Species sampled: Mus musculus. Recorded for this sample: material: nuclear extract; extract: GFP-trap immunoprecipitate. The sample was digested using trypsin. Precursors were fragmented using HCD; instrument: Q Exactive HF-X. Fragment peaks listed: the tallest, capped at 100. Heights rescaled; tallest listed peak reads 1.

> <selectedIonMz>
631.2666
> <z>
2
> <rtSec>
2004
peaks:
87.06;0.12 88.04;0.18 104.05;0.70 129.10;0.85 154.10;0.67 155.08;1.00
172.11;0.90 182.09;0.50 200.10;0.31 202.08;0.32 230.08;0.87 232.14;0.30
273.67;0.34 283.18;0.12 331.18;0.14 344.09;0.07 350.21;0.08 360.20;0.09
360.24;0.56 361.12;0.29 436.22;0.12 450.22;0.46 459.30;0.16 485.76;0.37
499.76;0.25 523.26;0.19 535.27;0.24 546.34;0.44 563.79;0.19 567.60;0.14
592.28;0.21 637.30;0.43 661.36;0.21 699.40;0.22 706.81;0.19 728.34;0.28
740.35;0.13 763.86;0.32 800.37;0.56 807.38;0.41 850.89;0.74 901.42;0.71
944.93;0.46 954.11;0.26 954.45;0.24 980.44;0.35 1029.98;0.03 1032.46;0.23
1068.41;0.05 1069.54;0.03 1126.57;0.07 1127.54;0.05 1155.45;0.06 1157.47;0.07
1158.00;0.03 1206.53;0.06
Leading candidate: NDMTYNYANR, 99%
PTMs: none; Elemental formula: C52H76N16O19S; Precursor error: -0.5 ppm; Share of listed intensity explained: 27%; Bond coverage: 6 of 9; Protein: AT-rich interactive domain-containing protein 1A (Arid1a, A2BH40); Protein's organism: Mus musculus
Assignments: 87.06 [a1] | 88.04 [imm D] | 104.05 [imm M] | 202.08 [a2] | 230.08 [b2] | 344.09 [b3-17] | 360.20 [y3] | 361.12 [b3] | 523.26 [y4] | 637.30 [y5] | 800.37 [y6] | 901.42 [y7] | 1032.46 [y8]